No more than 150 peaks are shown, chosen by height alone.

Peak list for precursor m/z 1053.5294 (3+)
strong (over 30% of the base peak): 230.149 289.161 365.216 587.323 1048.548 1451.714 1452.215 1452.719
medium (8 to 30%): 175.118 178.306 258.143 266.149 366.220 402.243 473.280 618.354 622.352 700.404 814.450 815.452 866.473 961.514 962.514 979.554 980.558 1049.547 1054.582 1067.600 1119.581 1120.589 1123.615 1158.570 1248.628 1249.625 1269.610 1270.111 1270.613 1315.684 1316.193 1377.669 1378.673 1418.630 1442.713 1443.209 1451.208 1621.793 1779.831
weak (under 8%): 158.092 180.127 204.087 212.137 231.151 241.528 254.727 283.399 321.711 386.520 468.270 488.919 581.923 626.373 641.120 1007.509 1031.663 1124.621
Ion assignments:
- internal-VPPA, 365.216
- a2, 230.149
- y9, 1048.548
- y5, 587.323
- y2, 289.161
- y7, 814.450
- b2, 258.143
- y28++, 1451.208
- y9 iso1, 1049.547
- y28-NH3++ iso1, 1443.209
- y10, 1119.581
- y11, 1248.628
- y8 iso1, 962.514
- y12 iso1, 1378.673
- y4, 473.280
- y10 iso1, 1120.589
- y12, 1377.669
- y8, 961.514
- internal-VPPA iso1, 366.220
- internal-PPA, 266.149
- y7 iso1, 815.452
- y3, 402.243
- y28-NH3++, 1442.713
- y1, 175.118
- y6, 700.404
- y11 iso1, 1249.625
- b11, 1123.615
- b6, 622.352
- b11 iso1, 1124.621
- y1-NH3, 158.092
- a2 iso1, 231.151
Best hit: [+57.0215]-TVPPAVPGVTFLSGGQSEEEASFNLNAINR
Certainty: 45%
Also possible: none

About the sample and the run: Taxon: Homo sapiens. The protease here was trypsin. Instrument = Orbitrap Fusion Lumos; fragmentation = HCD.